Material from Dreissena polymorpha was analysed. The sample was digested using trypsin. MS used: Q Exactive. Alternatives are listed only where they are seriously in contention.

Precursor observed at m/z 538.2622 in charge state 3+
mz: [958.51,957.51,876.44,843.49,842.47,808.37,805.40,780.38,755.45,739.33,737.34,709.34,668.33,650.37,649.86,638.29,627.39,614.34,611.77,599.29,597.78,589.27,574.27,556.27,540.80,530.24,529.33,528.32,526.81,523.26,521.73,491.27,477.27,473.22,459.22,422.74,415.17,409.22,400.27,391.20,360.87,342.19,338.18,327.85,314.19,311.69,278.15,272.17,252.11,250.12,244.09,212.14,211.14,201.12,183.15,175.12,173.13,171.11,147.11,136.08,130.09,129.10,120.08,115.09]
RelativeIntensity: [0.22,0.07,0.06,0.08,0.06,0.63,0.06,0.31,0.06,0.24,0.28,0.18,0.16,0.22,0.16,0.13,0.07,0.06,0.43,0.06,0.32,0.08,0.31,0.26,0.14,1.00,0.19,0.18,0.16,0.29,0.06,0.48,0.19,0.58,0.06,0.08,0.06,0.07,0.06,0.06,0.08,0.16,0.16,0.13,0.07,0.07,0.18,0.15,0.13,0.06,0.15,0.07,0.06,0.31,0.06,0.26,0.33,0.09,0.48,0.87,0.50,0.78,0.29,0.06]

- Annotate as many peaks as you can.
  147.11,y1 +K
278.15,y2 +M
668.33,y5 +NYL
805.40,y6 +H
876.44,y7 +A
342.19,b3 +RNA
473.22,b4 +M
574.27,b5 +T
737.34,b6 +Y
808.37,b7 +A
530.24,b9^2 +HN
611.77,b10^2 +Y
129.10,y1-H2O
130.09,y1-NH3
556.27,b5-H2O
521.73,b9-NH3^2
314.19,a3
709.34,a6
780.38,a7
252.11,int. HN
391.20,int. NYL
415.17,int. HNY
136.08,imm Y

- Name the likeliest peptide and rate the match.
  RNAMTYAHNYLMK
Confidence in the match: near certain

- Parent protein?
  Actin-modulator (DPMN_121119, A0A9D4GPX7), residues 328 to 340 (other genes whose proteins hold it: 3).

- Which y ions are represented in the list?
  y1, y2, y5, y6 and y7.